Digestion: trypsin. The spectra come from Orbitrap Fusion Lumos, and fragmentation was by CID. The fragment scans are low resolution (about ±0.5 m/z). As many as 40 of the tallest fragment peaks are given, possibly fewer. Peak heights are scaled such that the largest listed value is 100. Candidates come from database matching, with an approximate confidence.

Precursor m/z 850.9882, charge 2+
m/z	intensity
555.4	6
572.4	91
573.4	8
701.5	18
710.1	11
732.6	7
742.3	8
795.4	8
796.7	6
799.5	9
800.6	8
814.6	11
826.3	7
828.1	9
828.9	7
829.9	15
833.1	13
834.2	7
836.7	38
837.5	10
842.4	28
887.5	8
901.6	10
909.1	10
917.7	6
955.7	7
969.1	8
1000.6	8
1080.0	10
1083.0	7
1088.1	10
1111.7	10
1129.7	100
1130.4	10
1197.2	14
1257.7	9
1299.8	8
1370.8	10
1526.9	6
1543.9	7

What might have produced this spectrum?
(+229.16)-TLQELSIDGLLNR
Confidence in the match: 99%
Close rivals: none

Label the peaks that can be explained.
y5 or b3 572.4, b4 701.5, b5-H2O 796.7, b5 814.6, y8 887.5, b6 901.6, y9 1000.6, b8-H2O or y10-H2O 1111.7, y10 1129.7, y11 1257.7, b10 1299.8, y12 1370.8, b12 1526.9